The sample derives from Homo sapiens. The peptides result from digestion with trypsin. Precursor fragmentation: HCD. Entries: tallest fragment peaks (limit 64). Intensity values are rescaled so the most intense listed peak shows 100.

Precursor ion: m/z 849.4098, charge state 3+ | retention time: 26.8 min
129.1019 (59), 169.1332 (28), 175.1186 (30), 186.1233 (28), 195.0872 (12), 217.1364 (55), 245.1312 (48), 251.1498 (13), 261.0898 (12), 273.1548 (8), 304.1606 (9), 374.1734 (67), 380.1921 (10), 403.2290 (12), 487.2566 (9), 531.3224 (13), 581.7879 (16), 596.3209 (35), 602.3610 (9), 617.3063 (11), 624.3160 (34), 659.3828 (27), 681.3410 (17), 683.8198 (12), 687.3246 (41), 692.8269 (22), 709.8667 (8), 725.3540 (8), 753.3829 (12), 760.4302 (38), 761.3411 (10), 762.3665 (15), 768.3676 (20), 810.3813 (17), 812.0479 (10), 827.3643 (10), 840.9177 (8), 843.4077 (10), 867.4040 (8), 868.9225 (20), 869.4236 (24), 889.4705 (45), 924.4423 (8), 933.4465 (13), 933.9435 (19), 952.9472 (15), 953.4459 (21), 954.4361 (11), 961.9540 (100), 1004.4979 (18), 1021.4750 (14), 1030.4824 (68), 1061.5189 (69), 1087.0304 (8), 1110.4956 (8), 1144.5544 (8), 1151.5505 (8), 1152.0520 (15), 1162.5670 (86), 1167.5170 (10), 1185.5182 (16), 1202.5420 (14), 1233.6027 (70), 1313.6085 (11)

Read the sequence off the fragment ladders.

Precursor m/z = 849.4098, charge = 3+, neutral mass = 2545.208 Da.

Reading from the C-terminal end, the y series starts at water plus a proton (19.018):
y1 175.1186: +156.1008 = R
y2 304.1606: +129.0420 = E
y3 403.2290: +99.0684 = V
y4 531.3224: +128.0934 = K
y5 602.3610: +71.0386 = A
y6 659.3828: +57.0218 = G
y7 760.4302: +101.0474 = T
y8 889.4705: +129.0403 = E
y9 1004.4979: +115.0274 = D
y10 1061.5189: +57.0210 = G
y11 1162.5670: +101.0481 = T
y12 1233.6027: +71.0357 = A
From the last y ion up to MH+: 1312.61 = unidentified residues

Beginning at a proton (1.007), read the b ions from the N-terminus:
b2 245.1312: +244.1239 = perhaps F + P, or L/I + M (order unknown)
b3 374.1734: +129.0422 = E
b4 487.2566: +113.0832 = L/I
b5 624.3160: +137.0594 = H
b6 681.3410: +57.0250 = G
b7 810.3813: +129.0403 = E
b8 867.4040: +57.0227 = G
b9 954.4361: +87.0321 = S
b(n) 1185.5182: +231.0821 = perhaps A + C(+57.02) (order unknown)
b(n) 1313.6085: +128.0903 = K

Combined: {244.1239}ELHGEGS{231.0821}KATGDETGAKVER. These steps give only the mass of each gap. Read L as L or I.

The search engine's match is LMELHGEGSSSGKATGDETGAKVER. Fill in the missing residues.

Gap 244.1239 -> LM (244.125)
Gap 231.0821 -> SSG (231.086)
Peptide mass: 2545.208 Da (calculated).

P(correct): 0.99
Marked peaks:
175.1186 → y1
304.1606 → y2
403.2290 → y3
531.3224 → y4
602.3610 → y5
659.3828 → y6
760.4302 → y7
889.4705 → y8
1004.4979 → y9
1061.5189 → y10
1162.5670 → y11
581.7879 → y11++
1233.6027 → y12
617.3063 → y12++
709.8667 → y14++
753.3829 → y15++
868.9225 → y18++
933.4465 → y19++
961.9540 → y20++
1030.4824 → y21++
1087.0304 → y22++
1151.5505 → y23++
245.1312 → b2
374.1734 → b3
487.2566 → b4
624.3160 → b5
681.3410 → b6
810.3813 → b7
867.4040 → b8
954.4361 → b9
1185.5182 → b12
1313.6085 → b13
692.8269 → b14++
1144.5544 → y11-H2O
924.4423 → y19-H2O++
952.9472 → y20-H2O++
953.4459 → y20-NH3++
1021.4750 → y21-H2O++
1110.4956 → b11-H2O
1167.5170 → b12-H2O
683.8198 → b14-H2O++
217.1364 → a2
596.3209 → a5
843.4077 → precursor-H2O+++
186.1233 → internal GK
195.0872 → internal HG
251.1498 → internal LH
261.0898 → internal ME
273.1548 → internal SGK
380.1921 → internal ELH
869.4236 → y18++ isotope
933.9435 → y19++ isotope
1152.0520 → y23++ isotope